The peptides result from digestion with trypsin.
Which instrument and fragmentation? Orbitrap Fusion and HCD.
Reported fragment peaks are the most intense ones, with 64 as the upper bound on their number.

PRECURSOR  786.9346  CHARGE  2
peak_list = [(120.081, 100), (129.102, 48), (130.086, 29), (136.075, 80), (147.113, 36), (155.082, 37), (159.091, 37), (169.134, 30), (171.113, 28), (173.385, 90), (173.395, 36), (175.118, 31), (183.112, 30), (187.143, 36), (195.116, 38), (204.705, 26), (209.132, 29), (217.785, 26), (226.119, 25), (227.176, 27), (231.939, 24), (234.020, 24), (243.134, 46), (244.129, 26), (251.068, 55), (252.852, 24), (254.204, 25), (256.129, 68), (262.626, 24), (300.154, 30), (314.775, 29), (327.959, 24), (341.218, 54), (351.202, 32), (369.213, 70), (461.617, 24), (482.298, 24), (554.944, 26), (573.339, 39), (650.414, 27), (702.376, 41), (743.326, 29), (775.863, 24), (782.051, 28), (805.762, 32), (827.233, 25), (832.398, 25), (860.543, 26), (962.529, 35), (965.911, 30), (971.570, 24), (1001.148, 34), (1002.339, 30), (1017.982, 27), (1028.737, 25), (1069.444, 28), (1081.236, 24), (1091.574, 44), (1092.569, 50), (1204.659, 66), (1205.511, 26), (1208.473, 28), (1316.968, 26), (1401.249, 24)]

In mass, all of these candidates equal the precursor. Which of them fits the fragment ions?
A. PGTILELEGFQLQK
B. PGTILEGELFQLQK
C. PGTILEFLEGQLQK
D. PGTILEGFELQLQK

Option: C; peptide: PGTILEFLEGQLQK. How many b and y ions does each candidate match? 8 for A, 8 for B, 10 for C and 8 for D.

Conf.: 0.99
Peak labels: 120.081 [immonium F]; 129.102 [y1-18]; 130.086 [y1-17]; 147.113 [y1]; 155.082 [b2]; 256.129 [b3]; 300.154 [internal-LEG]; 341.218 [a4]; 351.202 [b4-18]; 369.213 [b4]; 482.298 [b5]; 573.339 [y5]; 702.376 [y6]; 962.529 [y8]; 1091.574 [y9]; 1092.569 [y9 M+1]; 1204.659 [y10]